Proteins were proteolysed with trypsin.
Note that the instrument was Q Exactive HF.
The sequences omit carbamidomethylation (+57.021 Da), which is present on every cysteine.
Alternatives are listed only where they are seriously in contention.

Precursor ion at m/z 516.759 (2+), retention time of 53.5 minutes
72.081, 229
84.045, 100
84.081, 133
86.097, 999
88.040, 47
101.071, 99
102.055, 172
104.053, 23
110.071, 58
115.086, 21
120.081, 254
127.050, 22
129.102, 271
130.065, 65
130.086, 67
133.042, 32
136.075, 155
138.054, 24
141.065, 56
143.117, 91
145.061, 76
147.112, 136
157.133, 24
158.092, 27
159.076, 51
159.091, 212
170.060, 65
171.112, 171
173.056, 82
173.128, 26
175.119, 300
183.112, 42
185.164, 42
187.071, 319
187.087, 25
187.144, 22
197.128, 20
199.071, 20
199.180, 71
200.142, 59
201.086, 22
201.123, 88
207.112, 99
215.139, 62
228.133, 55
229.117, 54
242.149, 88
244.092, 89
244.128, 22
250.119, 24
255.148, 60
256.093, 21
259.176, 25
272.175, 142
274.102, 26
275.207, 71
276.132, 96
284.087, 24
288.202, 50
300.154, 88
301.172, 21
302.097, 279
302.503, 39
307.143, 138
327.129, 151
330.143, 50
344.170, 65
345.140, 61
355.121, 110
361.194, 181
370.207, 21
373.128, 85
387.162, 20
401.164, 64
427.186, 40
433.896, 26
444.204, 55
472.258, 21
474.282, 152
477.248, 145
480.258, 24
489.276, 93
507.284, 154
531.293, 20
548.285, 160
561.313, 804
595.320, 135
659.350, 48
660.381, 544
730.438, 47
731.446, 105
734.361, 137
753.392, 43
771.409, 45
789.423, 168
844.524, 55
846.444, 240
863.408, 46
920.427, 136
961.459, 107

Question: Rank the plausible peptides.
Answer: AN(deam)GEVSIWR - very high, 99%

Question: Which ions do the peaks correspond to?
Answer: 175.119 y1 +R, 361.194 y2 +W, 474.282 y3 +I, 561.313 y4 +S, 660.381 y5 +V, 789.423 y6 +E, 846.444 y7 +G, 187.071 b2 +AN(deam), 244.092 b3 +G, 158.092 y1-NH3, 344.170 y2-NH3, 771.409 y6-H2O, 355.121 b4-H2O, 159.076 a2, 145.061 int(N(deam)G-CO), 173.056 int(N(deam)G), 173.128 int(SI-CO), 183.112 int(SI-H2O), 201.123 int(SI), 229.117 int(EV), 284.087 int(N(deam)GE-H2O), 302.097 int(N(deam)GE), 401.164 int(N(deam)GEV), 72.081 immonium V, 84.045 immonium E-H2O, 86.097 immonium L/I, 102.055 immonium E, 159.091 immonium W

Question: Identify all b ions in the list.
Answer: b2 and b3.

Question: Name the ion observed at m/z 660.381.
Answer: What appears at m/z 660.381 is y5, namely the last 5 residues (VSIWR), charge 1+.

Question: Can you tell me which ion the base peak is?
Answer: For m/z 86.097, the assignment is immonium L/I: the immonium ion of leucine or isoleucine.